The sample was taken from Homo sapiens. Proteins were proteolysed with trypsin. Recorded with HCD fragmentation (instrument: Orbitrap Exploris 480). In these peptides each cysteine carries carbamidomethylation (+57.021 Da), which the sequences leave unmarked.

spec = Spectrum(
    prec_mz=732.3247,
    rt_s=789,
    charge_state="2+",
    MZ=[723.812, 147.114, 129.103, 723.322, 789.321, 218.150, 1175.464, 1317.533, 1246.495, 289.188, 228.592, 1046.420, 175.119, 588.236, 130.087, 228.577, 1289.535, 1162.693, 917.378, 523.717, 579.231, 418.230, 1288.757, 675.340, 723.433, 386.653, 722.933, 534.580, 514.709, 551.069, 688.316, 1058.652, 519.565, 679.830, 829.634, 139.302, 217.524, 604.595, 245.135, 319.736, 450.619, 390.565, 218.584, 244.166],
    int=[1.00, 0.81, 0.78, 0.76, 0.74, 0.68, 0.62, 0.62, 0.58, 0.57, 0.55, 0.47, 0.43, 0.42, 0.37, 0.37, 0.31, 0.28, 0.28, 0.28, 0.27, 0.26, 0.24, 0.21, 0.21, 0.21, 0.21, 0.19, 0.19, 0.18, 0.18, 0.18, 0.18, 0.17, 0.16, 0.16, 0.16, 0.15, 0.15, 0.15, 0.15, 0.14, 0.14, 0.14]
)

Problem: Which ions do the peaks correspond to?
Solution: y1-H2O (129.103), y1-NH3 (130.087), y1 (147.114), y2 (218.150), y3 (289.188), b6-NH3++ (386.653), y4 (418.230), b8-H2O++ (514.709), b8++ (523.717), b9-H2O++ (579.231), b9++ (588.236), precursor-H2O++ (723.322), precursor-NH3++ (723.812), b6 (789.321), b7 (917.378), b8 (1046.420), b9 (1175.464), b10 (1246.495), a11 (1289.535), b11 (1317.533)

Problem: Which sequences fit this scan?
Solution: QMREEDQEEAAK [secure]

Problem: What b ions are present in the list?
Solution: b6, b7, b8, b9, b10 and b11.

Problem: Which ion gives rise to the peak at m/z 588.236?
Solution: You are looking at b9++ at m/z 588.236, which corresponds to the first 9 residues (QMREEDQEE), charge 2+.

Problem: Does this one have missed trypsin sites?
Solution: 1 missed, following R3.

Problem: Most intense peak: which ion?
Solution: The peak at m/z 723.812 comes from precursor-NH3++, that is, the whole peptide after loss of ammonia.